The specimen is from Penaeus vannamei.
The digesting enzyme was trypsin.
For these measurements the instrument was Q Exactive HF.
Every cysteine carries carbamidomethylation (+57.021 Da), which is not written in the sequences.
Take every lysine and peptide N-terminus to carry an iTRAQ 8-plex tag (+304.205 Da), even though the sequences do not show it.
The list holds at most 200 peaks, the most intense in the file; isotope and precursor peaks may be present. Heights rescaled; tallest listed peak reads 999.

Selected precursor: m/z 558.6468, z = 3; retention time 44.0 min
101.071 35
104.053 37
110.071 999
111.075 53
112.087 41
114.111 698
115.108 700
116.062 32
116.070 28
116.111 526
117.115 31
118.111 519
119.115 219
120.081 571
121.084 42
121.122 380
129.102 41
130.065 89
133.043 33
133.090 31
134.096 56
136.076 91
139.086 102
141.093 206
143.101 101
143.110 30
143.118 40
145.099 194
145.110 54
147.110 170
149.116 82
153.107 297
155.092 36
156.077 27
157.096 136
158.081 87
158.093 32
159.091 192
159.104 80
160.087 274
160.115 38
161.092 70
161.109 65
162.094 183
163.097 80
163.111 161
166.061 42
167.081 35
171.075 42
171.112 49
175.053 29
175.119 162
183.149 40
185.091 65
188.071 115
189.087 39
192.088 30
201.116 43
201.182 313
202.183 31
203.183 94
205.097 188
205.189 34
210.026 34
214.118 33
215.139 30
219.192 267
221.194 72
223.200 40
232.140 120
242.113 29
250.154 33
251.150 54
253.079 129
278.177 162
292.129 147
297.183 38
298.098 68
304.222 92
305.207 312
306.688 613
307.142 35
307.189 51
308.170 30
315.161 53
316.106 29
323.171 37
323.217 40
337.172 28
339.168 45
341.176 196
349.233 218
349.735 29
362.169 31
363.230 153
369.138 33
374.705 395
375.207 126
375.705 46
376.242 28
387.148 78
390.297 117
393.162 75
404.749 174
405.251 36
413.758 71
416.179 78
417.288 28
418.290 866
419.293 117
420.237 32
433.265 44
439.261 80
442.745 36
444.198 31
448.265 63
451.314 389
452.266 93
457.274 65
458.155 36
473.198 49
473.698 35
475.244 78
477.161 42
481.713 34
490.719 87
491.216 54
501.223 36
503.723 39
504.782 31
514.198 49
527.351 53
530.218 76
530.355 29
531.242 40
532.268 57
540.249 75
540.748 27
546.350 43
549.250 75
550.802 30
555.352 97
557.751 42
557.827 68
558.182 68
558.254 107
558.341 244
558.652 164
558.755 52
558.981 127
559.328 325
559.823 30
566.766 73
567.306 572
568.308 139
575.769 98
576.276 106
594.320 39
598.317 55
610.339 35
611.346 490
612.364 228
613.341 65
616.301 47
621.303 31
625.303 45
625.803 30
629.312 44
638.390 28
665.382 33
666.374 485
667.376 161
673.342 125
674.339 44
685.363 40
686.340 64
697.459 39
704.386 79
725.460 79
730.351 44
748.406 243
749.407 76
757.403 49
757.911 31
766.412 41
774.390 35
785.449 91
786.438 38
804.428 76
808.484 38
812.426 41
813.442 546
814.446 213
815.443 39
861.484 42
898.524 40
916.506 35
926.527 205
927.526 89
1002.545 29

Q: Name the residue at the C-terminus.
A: Residue: lysine (K).

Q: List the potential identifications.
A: FDVFIHCK [very high]

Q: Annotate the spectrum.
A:
110.071 → immonium H
111.075 → immonium H isotope
114.111 → reporter ion
115.108 → reporter ion
116.111 → reporter ion
117.115 → reporter ion
118.111 → reporter ion
119.115 → reporter ion
121.122 → reporter ion
133.043 → immonium C(cam)
362.169 → int. DVF
374.705 → y3(2+)
375.207 → y3(2+) isotope
375.705 → y3(2+) 2nd isotope
451.314 → y1
504.782 → y5(2+)
567.306 → b2
568.308 → b2 isotope
594.320 → y2-NH3
611.346 → y2
666.374 → b3
667.376 → b3 isotope
748.406 → y3
749.407 → y3 isotope
785.449 → a4
813.442 → b4
814.446 → b4 isotope
815.443 → b4 2nd isotope
861.484 → y4
926.527 → b5
927.526 → b5 isotope

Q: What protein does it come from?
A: Hemocyanin subunit L2 (C7M84_018733, A0A423SGU8), residues 418 to 425; the same sequence is also encoded elsewhere (other genes: 12).

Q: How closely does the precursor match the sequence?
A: Error -2.1 ppm vs. calculated m/z 558.6480.